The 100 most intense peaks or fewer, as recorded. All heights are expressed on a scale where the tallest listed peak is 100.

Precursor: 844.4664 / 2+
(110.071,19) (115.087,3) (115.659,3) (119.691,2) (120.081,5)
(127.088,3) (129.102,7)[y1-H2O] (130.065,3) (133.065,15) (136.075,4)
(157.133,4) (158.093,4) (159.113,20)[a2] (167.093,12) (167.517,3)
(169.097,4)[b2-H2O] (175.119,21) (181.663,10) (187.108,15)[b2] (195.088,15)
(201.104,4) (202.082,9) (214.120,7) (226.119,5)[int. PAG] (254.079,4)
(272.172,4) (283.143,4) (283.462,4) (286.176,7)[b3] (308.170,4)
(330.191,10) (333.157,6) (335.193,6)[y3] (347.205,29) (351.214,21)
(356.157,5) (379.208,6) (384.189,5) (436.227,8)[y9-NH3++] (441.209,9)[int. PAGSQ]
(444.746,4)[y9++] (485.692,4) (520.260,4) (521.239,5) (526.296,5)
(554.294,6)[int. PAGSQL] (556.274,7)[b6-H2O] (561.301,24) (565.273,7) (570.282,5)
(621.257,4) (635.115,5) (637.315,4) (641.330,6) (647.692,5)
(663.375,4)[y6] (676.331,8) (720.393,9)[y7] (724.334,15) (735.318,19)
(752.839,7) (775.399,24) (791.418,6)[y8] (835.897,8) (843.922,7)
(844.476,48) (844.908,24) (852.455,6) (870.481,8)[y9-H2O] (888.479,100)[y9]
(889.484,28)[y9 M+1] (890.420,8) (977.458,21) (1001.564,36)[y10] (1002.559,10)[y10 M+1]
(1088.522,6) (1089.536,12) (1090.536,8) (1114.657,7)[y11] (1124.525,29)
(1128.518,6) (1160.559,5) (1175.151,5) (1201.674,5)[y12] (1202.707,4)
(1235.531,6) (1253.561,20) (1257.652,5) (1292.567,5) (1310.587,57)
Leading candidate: SVVNSSILPAGSQLSTK 0.99
PTMs: none
Elemental formula: C72H126N20O26
Explained intensity: 31%
Bonds covered: 10 of 16
From protein: Copper transporter MctB (mctB, P9WJ83)
Position in protein: 134-150
Precursor neutral mass: 1686.918 Da
Order taken from the database: S1-V2, N4-S5, S12-L14, S15-K17
Looks chimeric with: ALGHGEFSDVDVDTAR (2+), giving 175.12 y1, 347.21 y3, 379.21 b4, 561.30 y5, 565.27 b6, 676.33 y6, 775.40 y7, 890.42 y8, 977.46 y9, 1124.53 y10, 1253.56 y11, 1310.59 y12

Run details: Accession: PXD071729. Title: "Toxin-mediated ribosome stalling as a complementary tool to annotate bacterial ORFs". Sample organism: Mycobacterium tuberculosis H37Rv. Proteolysis: trypsin. For these measurements the instrument was Orbitrap Eclipse.